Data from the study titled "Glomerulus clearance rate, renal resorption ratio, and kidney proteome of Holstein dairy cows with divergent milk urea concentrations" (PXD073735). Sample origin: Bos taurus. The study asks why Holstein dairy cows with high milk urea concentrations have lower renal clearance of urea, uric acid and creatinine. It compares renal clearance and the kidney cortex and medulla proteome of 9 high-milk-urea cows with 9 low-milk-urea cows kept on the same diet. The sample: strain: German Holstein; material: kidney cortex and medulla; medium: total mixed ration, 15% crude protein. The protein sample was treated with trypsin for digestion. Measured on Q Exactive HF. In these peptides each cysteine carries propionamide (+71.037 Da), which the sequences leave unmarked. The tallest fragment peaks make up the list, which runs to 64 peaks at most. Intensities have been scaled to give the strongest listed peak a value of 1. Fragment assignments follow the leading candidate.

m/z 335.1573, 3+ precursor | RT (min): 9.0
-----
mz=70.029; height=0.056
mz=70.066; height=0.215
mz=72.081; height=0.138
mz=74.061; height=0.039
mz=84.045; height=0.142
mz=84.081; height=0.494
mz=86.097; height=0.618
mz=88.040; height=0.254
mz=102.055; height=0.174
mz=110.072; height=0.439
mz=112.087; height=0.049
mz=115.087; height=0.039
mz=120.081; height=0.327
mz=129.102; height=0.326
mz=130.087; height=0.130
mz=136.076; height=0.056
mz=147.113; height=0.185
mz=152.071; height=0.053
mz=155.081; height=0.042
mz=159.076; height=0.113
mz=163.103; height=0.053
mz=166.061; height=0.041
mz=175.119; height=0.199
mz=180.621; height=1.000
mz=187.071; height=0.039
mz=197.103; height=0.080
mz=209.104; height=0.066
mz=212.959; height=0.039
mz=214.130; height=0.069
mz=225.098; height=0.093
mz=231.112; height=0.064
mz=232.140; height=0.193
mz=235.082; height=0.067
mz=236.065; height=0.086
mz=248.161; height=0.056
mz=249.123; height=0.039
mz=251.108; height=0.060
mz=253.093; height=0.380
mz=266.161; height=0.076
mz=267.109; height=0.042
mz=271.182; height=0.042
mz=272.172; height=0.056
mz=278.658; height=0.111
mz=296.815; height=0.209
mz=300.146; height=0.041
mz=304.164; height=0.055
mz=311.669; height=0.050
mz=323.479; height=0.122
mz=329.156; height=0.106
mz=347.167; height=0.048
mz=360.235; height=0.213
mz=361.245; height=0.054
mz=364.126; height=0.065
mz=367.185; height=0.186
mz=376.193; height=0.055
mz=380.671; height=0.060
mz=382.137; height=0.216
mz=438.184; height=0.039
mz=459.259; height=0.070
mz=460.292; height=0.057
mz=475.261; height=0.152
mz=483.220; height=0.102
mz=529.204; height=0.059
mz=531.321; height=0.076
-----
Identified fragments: 147.11 = y1, 74.06 = y1^2+, 360.24 = y3, 180.62 = y3^2+, 475.26 = y4, 311.67 = y5^2+, 376.19 = y6^2+, 296.82 = y7^3+, 253.09 = b2, 382.14 = b3, 529.20 = b4, 129.10 = y1-H2O, 130.09 = y1-NH3, 367.19 = y6-H2O^2+, 235.08 = b2-H2O, 364.13 = b3-H2O, 88.04 = a1, 225.10 = a2, 329.16 = precursor-H2O^3+, 214.13 = internal-GR, 267.11 = internal-HE, 84.05 = immonium E-H2O, 84.08 = immonium K-NH3, 102.06 = immonium E, 110.07 = immonium H, 112.09 = immonium R-NH3, 120.08 = immonium F
Leading candidate: DHEFDGRK (near certain, 98%)
Formula: C42H62N14O15
Monoisotopic mass: 1002.4519 Da
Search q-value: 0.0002
Residues whose order the peaks leave open: G6-R7